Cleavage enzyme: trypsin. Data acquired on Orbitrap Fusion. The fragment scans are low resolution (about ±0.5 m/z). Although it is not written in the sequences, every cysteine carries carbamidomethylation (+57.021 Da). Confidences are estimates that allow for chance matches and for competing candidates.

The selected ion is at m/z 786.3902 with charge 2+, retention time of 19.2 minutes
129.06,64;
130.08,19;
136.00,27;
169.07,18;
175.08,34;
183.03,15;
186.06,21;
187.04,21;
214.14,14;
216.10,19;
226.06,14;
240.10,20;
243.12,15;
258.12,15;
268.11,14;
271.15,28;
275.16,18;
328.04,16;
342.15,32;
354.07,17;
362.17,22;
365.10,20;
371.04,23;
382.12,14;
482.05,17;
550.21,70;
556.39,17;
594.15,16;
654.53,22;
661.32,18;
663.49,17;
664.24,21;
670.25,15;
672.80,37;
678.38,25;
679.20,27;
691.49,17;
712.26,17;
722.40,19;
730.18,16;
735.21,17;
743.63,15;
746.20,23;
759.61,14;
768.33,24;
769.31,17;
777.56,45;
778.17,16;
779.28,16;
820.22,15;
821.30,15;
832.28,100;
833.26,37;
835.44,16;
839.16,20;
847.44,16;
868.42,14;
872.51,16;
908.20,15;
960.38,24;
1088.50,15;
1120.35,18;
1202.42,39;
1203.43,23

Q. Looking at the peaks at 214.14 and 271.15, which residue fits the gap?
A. gap=57.01; residue=glycine (G); residue mass=57.02

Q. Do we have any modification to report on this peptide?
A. Modifications to report: none.

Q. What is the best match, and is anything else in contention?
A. GGVGVGGQQPGQPFMR (confidence 0.99)

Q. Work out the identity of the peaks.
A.
832.28 y7
550.21 y4
777.56 parent-18^2
1202.42 y11
833.26 y7 iso1
175.08 y1
342.15 a5
271.15 b4
678.38 y5
960.38 y8
1203.43 y11 iso1
186.06 a3
722.40 b9-18
661.32 y5-17
735.21 y6
594.15 b8-18
243.12 a4
1088.50 y9
214.14 b3

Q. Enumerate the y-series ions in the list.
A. y1, y4, y5, y6, y7, y8, y9 and y11.

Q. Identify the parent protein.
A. Mediator of RNA polymerase II transcription subunit 15 (MED15, Q9Y149, Drosophila melanogaster), residues 370 to 385.

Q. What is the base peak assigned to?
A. m/z 832.28, ion y7, the last 7 residues (PGQPFMR), charge 1+.